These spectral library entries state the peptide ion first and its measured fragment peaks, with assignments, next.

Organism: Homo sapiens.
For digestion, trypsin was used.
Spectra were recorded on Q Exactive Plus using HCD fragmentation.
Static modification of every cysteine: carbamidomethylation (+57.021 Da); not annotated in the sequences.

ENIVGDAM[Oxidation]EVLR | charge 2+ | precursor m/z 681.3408
100.7159	38	?
102.0551	166	a(1)
115.0866	76	?
117.3225	31	?
120.0808	203	?
129.1020	97	?
130.0498	34	?
130.0650	147	?
130.0861	37	?
136.0752	49	?
143.0816	50	?
147.1129	71	?
153.1039	30	?
170.0599	63	?
175.1188	265	y(1)
181.0607	44	?
185.1646	75	internal IV-CO
186.1121	44	?
199.0709	50	?
200.1384	58	?
201.0868	79	?
201.1224	38	?
213.0864	48	?
213.1600	37	internal IV
216.0973	85	a(2)
226.0815	380	b(2)-H2O
244.0924	999	b(2)
258.1449	42	?
272.1249	42	internal VGD
286.1495	52	?
288.2023	68	y(2)
294.1434	155	?
304.1606	35	?
311.1705	365	?
312.1199	47	?
329.1812	63	a(3)
339.1668	253	b(3)-H2O
357.1767	281	b(3)
387.2682	43	y(3)
411.2211	40	?
438.1690	34	?
473.2111	64	?
480.1769	36	?
516.3110	46	y(4)
538.2522	34	?
575.0406	71	?
599.3535	42	y(5)-CH4SO
616.2943	40	?
616.7760	43	?
617.7869	41	?
619.2572	49	?
644.6960	42	?
648.7695	51	?
663.3436	52	y(5)
670.3873	259	y(6)-CH4SO
734.3827	150	y(6)
764.4131	42	?
785.4052	65	?
787.4086	68	?
842.4353	812	y(8)-CH4SO
844.4309	42	?
849.3998	91	y(7)
906.4338	769	y(8)
941.3400	38	?
941.5069	448	y(9)-CH4SO
1005.5042	352	y(9)
1054.5873	97	y(10)-CH4SO
Reliability: very high, 99%

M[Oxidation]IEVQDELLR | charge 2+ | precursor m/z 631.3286
101.0715	36	imm Q
102.0551	100	imm E
110.0714	88	?
111.2815	47	?
112.0871	42	imm R-NH3
120.0807	99	?
124.1117	40	?
129.0657	40	?
129.1021	240	?
130.0322	51	?
130.0859	127	?
136.0753	68	?
141.1023	75	?
143.1172	45	?
147.1124	182	?
148.0419	38	?
152.1065	40	?
158.0916	42	y(1)-NH3
169.1331	341	?
171.1095	34	?
173.1294	32	?
175.1185	335	y(1)
197.1284	95	b(2)-CH4SO
200.1028	85	?
201.1232	80	internal EV-CO
210.5891	31	?
215.1390	39	internal IE-CO
217.0815	45	internal DE-CO
229.1178	45	internal EV
233.1314	999	a(2)
233.1501	25	?
240.0970	92	?
242.1489	37	?
243.1334	53	internal IE
244.0923	40	internal QD
245.0771	32	internal DE
253.1178	86	?
258.1447	56	?
260.1965	88	?
261.1267	283	b(2)
264.9724	31	?
271.1751	48	y(2)-NH3
276.1639	43	?
288.2024	120	y(2)
294.1495	36	?
298.1392	64	?
326.1707	104	b(3)-CH4SO
339.1642	56	?
346.0852	57	?
352.1875	37	?
365.0883	39	?
390.1682	328	b(3)
401.2834	80	y(3)
472.2114	39	?
480.2098	65	?
523.7179	42	?
530.3286	292	y(4)
535.1978	45	?
536.1914	44	?
562.7977	80	?
567.3430	38	?
572.7638	37	?
582.7742	48	?
584.7791	65	?
590.3176	49	?
645.3513	137	y(5)
716.3323	44	?
756.3850	116	y(6)-NH3
773.4116	404	y(6)
872.3422	45	?
872.4850	536	y(7)
896.4775	46	?
983.5061	143	y(8)-H2O
1001.5255	796	y(8)
1114.5908	56	?
1115.6051	65	?
1124.5968	202	?
1125.5835	93	?
1142.6307	38	?
Reliability: very high, 99%

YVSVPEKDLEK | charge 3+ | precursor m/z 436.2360
102.0552	85	imm E
110.0716	23	?
110.0965	19	?
113.0710	30	?
114.0916	28	?
119.0493	60	?
120.0809	22	?
129.1023	153	y(1)-H2O
130.0863	72	y(1)-NH3
131.0814	53	?
136.0756	999	imm Y
141.0657	45	?
147.0437	36	?
147.1128	106	y(1)
155.1176	55	?
158.0924	51	?
159.0765	47	?
159.1127	412	?
165.1020	27	?
169.0972	23	?
173.1283	147	?
175.1188	245	?
183.1127	214	?
185.1640	31	?
187.1076	115	?
190.1227	21	?
199.1076	54	?
199.1436	18	?
201.1231	59	?
209.1287	26	?
211.1074	45	?
215.1388	43	?
226.1545	79	?
227.1020	63	?
235.1438	393	a(2)
240.1343	25	?
243.1335	33	?
254.1493	56	?
258.1439	32	y(2)-H2O
263.1390	38	b(2)
268.1649	24	?
271.1761	19	?
288.2026	127	?
294.1453	30	?
304.1613	20	?
322.1408	17	?
332.1607	19	b(3)-H2O
335.1858	20	?
343.2096	23	?
355.1977	35	internal PEK
375.2346	124	?
381.1772	22	?
389.2389	49	y(3)
397.1978	36	?
405.7099	31	?
411.7224	17	?
413.7252	16	?
420.7245	32	y(7)-H2O²⁺
429.7316	413	y(7)²⁺
452.2148	29	?
455.2239	17	?
470.2252	79	internal PEKD
471.2754	38	?
472.2511	113	?
486.2558	18	y(4)-H2O
489.2775	317	?
504.2663	74	y(4)
543.2886	18	?
555.3141	22	?
566.2589	21	?
583.2937	73	?
600.3093	297	?
601.2983	239	?
607.3181	16	?
612.3085	30	?
614.3477	16	y(5)-H2O
618.3199	293	?
629.2888	23	?
630.3134	40	?
632.3615	92	y(5)
658.3027	22	?
695.3813	49	?
696.3761	23	?
712.3517	81	internal PEKDLE
713.3756	47	?
714.3765	68	?
715.4078	29	?
730.3647	35	?
731.3969	34	?
741.3562	32	?
743.3969	41	y(6)-H2O
759.3791	17	?
761.4037	79	y(6)
783.4024	17	?
798.4099	24	?
800.4253	177	?
810.4060	21	?
828.4195	262	?
840.4423	27	y(7)-H2O
858.4557	314	y(7)
Reliability: very high, 99%